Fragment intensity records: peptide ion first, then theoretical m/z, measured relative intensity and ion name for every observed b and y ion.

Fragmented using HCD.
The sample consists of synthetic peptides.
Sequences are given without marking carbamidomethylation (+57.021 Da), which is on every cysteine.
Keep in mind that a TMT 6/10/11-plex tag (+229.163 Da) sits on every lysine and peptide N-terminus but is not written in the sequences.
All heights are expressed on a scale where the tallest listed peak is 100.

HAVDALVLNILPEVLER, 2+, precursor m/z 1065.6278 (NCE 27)
1764.027 8 [y16]
1692.990 7 [y15]
1593.921 11 [y14]
1478.894 33 [y13]
1407.857 11 [y12]
1388.846 25 [b11]
1294.773 24 [y11]
1275.762 22 [b10]
1195.704 33 [y10]
1082.620 25 [y9]
1048.635 33 [b8]
968.578 9 [y8]
935.551 50 [b7]
855.493 26 [y7]
836.483 37 [b6]
742.409 60 [y6]
723.399 23 [b5]
652.362 100 [b4]
581.843 7 [b9 2+]
537.335 36 [b3]
516.314 18 [y4]
438.266 37 [b2]
367.229 41 [b1]
175.119 34 [y1]

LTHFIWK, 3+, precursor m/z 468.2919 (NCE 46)
822.508 1 [y4]
728.429 1 [b4]
675.439 7 [y3]
581.361 33 [b3]
562.355 42 [y2]
444.302 100 [b2]
376.276 43 [y1]
343.254 64 [b1]
291.184 10 [b3 2+]

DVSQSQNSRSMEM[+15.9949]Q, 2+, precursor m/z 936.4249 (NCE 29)
1578.738 14 [b12]
1527.653 21 [y13]
1428.584 25 [y12]
1213.494 16 [y10]
1126.462 9 [y9]
998.403 11 [y8]
988.490 13 [b7]
884.360 9 [y7]
874.447 20 [b6]
863.390 67 [b13 2+]
789.873 96 [b12 2+]
746.388 13 [b5]
725.351 16 [b11 2+]
659.356 38 [b4]
616.315 26 [b9 2+]
531.298 25 [b3]
444.266 55 [b2]
345.197 100 [b1]
294.112 16 [y2]
147.076 13 [y1]

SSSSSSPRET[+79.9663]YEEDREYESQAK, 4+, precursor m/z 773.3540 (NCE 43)
1083.552 26 [y7]
954.509 20 [y6]
888.418 17 [y12 2+]
806.886 11 [y11 2+]
791.446 26 [y5]
752.362 73 [b6]
742.365 28 [y10 2+]
677.844 41 [y9 2+]
665.330 71 [b5]
662.403 74 [y4]
620.330 65 [y8 2+]
578.298 51 [b4]
575.371 27 [y3]
567.783 10 [b9 2+]
503.262 47 [b8 2+]
491.266 40 [b3]
447.313 94 [y2]
404.234 26 [b2]
376.276 100 [y1]
317.202 35 [b1]

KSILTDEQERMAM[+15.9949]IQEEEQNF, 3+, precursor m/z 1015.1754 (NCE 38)
1502.847 7 [b9]
1318.669 6 [b18 2+]
1254.148 6 [b17 2+]
1245.745 9 [b7]
1189.627 11 [b16 2+]
1125.105 13 [b15 2+]
1116.703 54 [b6]
1061.076 17 [b14 2+]
1004.534 49 [b13 2+]
931.016 52 [b12 2+]
900.628 18 [b4]
895.498 16 [b11 2+]
829.978 38 [b10 2+]
787.544 24 [b3]
751.927 17 [b9 2+]
687.406 23 [b8 2+]
674.460 20 [b2]
623.376 27 [b7 2+]
587.428 42 [b1]
558.855 100 [b6 2+]
501.342 19 [b5 2+]
450.818 43 [b4 2+]
408.188 7 [y3]
394.276 51 [b3 2+]
337.734 29 [b2 2+]
294.218 7 [b1 2+]
280.129 32 [y2]
166.086 53 [y1]

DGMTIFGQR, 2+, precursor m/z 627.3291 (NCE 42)
951.481 9 [b7]
909.461 58 [y8]
894.459 11 [b6]
852.440 3 [y7]
747.391 42 [b5]
721.399 8 [y6]
634.307 100 [b4]
620.352 10 [y5]
533.259 43 [b3]
507.267 16 [y4]
402.219 21 [b2]
361.203 3 [y6 2+]
360.199 13 [y3]
345.197 38 [b1]
303.178 8 [y2]
175.119 88 [y1]

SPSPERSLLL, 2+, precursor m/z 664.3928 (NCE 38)
1011.583 100 [y9]
914.531 10 [y8]
827.499 15 [y7]
727.382 22 [b5]
601.403 23 [y5]
598.845 43 [b9 2+]
542.303 18 [b8 2+]
501.287 43 [b3]
485.761 21 [b7 2+]
442.245 31 [b6 2+]
317.202 87 [b1]
245.186 13 [y2]
132.102 4 [y1]

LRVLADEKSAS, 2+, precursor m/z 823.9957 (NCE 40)
1148.636 7 [y9]
1049.568 8 [y8]
1026.615 14 [b7]
936.484 11 [y7]
897.572 100 [b6]
865.446 9 [y6]
782.545 10 [b5]
771.474 8 [b10 2+]
750.419 33 [y5]
735.956 12 [b9 2+]
711.508 6 [b4]
692.440 12 [b8 2+]
621.377 22 [y4]
598.424 4 [b3]
499.355 20 [b2]
449.290 5 [b6 2+]
343.254 21 [b1]

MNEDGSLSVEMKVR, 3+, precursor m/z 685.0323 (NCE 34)
1291.604 5 [b10]
1077.629 10 [y7]
1063.493 8 [b8]
990.597 5 [y6]
976.461 8 [b7]
939.989 26 [b13 2+]
891.528 14 [y5]
890.455 17 [b12 2+]
863.377 30 [b6]
846.943 31 [y13 2+]
789.922 11 [y12 2+]
776.345 16 [b5]
762.486 11 [y4]
725.400 16 [y11 2+]
719.323 52 [b4]
667.887 100 [y10 2+]
639.376 6 [y9 2+]
631.445 4 [y3]
604.296 12 [b3]
595.860 9 [y8 2+]
539.318 13 [y7 2+]
495.802 7 [y6 2+]
475.254 9 [b2]
446.268 6 [y5 2+]
381.747 29 [y4 2+]
361.211 16 [b1]
316.226 3 [y3 2+]
274.187 6 [y2]
175.119 51 [y1]